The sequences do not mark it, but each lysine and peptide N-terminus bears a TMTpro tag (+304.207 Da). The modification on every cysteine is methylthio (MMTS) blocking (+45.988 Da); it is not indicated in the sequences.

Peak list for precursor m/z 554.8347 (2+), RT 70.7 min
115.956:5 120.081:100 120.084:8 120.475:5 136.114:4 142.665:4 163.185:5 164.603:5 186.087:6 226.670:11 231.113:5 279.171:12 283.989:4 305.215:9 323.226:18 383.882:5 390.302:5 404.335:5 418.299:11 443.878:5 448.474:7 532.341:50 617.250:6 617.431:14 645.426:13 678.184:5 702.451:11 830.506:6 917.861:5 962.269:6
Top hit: LGGIGQFL (confidence 95%)
Modifications: only the fixed ones; Molecular formula: C46[13C]7H86N10[15N]2O13; Matched intensity: 67%; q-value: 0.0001; From protein: ATP-dependent RNA helicase A (DHX9, Q08211); Location: 810-817; Residues whose order the peaks leave open: F7-L8
Marked peaks: 120.081 imm(F), 186.087 internal GQ, 279.171 y2, 305.215 whole tag, 390.302 a1, 418.299 b1, 532.341 b3, 617.431 a4, 645.426 b4, 702.451 b5, 830.506 b6

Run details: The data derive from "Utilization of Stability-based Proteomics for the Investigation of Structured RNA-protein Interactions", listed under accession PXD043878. Sample from Homo sapiens. Experimental condition: strain: LNCaP; material: nuclear lysate. Proteolysis: trypsin. Mass spectrometer Orbitrap Exploris 480, fragmentation HCD.